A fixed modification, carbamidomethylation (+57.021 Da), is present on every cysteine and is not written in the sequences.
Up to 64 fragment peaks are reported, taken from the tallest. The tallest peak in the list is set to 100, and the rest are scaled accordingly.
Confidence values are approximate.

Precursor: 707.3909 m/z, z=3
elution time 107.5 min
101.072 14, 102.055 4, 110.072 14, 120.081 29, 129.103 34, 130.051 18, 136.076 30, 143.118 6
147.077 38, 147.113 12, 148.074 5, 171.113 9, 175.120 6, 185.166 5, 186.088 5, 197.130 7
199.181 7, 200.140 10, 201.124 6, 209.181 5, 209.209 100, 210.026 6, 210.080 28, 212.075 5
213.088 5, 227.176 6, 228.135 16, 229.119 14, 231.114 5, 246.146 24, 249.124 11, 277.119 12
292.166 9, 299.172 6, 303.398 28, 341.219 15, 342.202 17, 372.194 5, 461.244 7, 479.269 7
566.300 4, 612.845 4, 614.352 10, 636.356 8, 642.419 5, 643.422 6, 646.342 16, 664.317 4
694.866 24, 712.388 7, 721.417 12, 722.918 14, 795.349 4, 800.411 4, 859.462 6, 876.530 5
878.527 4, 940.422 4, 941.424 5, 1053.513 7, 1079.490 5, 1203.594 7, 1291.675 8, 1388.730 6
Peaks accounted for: imm(Y) 136.08, imm(F) 120.08, y11++ 694.87, b3+ 342.20, y10++ 646.34, imm(H) 110.07, b2+ 229.12, PPP internal 292.17, y10+ 1291.68, y5+ 712.39, a2+ 201.12, y11+ 1388.73, y6+ 859.46, y1+ 175.12
Top candidate: LDLVYKPPPTHFHWITR
Match confidence: high, 90%
Alternatives: -
Modifications: none | Explained intensity: 25% | Bonds covered: 7 of 16 | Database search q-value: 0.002 | Protein match: Small ribosomal subunit protein uS15m (bonsai, Q8WTC1) | Location: 170-186

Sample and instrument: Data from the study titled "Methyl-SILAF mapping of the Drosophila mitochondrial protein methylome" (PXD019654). The biological material was derived from Drosophila melanogaster. Enzymatic digestion was performed using trypsin. Spectra were acquired by HCD fragmentation.